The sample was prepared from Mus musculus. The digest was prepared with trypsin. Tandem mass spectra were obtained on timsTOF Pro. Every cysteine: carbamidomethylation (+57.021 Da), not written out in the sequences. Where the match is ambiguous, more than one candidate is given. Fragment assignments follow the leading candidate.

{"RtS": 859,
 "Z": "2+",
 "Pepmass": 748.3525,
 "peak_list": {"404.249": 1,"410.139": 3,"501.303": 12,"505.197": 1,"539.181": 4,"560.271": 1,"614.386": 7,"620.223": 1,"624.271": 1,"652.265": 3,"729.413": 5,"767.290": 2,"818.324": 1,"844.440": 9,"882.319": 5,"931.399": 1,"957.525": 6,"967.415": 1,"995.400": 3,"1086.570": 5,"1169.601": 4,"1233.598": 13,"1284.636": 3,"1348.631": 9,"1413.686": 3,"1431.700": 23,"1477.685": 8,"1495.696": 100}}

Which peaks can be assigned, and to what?
y3 = 404.249 | y4 = 501.303 | y5 = 614.386 | y6 = 729.413 | y7 = 844.440 | y8 = 957.525 | y9 = 1086.570 | y10 = 1233.598 | y11 = 1348.631 | b3 = 410.139 | b4 = 539.181 | b5 = 652.265 | b6 = 767.290 | b7 = 882.319 | b8 = 995.400 | y10-64 = 1169.601 | y11-64 = 1284.636 | b7-64 = 818.324 | b8-64 = 931.399 | a5 = 624.271 | precursor = 1495.696 | internal-DM[Oxidation]EL = 505.197

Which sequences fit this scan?
FDM[Oxidation]ELDDLPKEK
Chance of being right: 99%
Runners-up: none found

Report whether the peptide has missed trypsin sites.
Missed sites: 1, after K10.

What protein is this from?
Mitogen-activated protein kinase 1 (Mapk1, P63085), residues 329 to 340.